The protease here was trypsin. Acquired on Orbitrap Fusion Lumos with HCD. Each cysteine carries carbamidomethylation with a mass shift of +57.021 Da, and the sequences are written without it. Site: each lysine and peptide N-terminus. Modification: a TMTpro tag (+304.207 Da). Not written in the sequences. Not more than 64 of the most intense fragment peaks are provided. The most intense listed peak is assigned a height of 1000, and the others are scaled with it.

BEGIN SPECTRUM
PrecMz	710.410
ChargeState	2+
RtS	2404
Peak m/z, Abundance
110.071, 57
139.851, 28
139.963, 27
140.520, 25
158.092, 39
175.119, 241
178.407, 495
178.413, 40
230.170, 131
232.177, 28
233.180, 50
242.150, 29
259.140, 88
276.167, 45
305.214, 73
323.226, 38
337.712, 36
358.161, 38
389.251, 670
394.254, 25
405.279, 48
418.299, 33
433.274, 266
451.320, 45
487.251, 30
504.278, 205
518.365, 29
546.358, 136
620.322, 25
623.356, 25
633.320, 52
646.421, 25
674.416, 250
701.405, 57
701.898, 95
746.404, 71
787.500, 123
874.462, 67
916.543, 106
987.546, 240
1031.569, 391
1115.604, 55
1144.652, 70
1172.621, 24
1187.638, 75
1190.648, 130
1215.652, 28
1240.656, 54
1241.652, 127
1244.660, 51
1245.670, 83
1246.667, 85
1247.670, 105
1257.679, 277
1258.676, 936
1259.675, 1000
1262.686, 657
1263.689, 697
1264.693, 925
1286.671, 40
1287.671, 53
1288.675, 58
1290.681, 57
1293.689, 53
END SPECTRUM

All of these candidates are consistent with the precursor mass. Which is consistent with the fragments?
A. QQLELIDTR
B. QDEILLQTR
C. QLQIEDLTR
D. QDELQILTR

The answer is C, QLQIEDLTR.

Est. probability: 0.99
Assignments:
ion	m/z
y1-NH3	158.092
y1	175.119
y2-NH3	259.140
y2	276.167
cleaved tag	305.214
int. IED	358.161
y3	389.251
a1	405.279
b1	433.274
y4-NH3	487.251
y4	504.278
a2	518.365
b2	546.358
y5	633.320
a3	646.421
b3	674.416
p-H2O 2+	701.405
p-NH3 2+	701.898
y6	746.404
b4	787.500
y7	874.462
b5	916.543
y8	987.546
b6	1031.569
b7	1144.652